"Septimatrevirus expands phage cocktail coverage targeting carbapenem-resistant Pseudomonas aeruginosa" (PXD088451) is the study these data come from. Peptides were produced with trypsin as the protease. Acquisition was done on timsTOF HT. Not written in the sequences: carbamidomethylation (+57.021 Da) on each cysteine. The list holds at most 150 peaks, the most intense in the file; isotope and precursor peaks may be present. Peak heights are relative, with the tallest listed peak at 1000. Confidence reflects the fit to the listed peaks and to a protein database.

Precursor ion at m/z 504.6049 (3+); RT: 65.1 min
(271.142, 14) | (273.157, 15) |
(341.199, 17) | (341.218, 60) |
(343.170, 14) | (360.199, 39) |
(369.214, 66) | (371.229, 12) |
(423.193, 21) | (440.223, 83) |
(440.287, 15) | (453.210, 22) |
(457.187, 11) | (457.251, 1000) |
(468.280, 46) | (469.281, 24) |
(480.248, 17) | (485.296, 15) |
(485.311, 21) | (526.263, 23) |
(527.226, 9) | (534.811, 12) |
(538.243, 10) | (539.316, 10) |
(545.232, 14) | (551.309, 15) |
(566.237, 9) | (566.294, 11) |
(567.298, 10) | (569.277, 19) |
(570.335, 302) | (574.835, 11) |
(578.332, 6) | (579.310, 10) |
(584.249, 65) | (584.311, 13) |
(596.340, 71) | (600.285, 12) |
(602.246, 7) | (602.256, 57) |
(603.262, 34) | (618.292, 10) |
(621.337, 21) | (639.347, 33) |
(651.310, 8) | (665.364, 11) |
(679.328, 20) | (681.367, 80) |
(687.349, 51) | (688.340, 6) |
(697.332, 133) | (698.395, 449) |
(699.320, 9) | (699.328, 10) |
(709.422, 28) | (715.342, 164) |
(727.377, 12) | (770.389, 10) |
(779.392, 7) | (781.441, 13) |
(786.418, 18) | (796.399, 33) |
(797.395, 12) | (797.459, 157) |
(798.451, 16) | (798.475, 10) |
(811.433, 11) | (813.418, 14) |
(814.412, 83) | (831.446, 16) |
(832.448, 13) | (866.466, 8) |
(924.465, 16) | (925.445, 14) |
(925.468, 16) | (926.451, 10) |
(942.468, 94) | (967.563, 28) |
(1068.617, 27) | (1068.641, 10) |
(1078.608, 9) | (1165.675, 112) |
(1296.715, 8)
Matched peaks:
mz,ion
341.22,int LVQ
343.17,y(3)-NH3
360.20,y(3)
369.21,int PTGL
371.23,int TGLV
440.22,y(4)-NH3
457.25,y(4)
468.28,int PTGLV
469.28,int PTGLV isotope
527.23,b(6)-H2O
534.81,y(10)++
545.23,b(6)
570.34,y(5)
584.25,b(7)-H2O
596.34,int PTGLVQ
602.26,b(7)
603.26,b(7) isotope
681.37,y(6)-NH3
687.35,a(8)
697.33,b(8)-H2O
698.40,y(6)
715.34,b(8)
786.42,a(9)
796.40,b(9)-H2O
797.46,y(7)
814.41,b(9)
924.47,b(10)-H2O
925.45,b(10)-NH3
925.47,b(10)-H2O isotope
926.45,b(10)-NH3 isotope
942.47,b(10)
967.56,y(9)
1068.62,y(10)
1165.68,y(11)
1296.72,y(12)
First choice: AGSMPTGLVQIPNAR, probability 99%
PTMs: none; Chemical formula: C64H110N20O20S; Share of listed intensity explained: 84%; Bond coverage: 10 of 14; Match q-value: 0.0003; Protein match: Virion protein (A0A6M4B7P5); Location: 171-185; Stretches of unproven order: A1-S3, N13-R15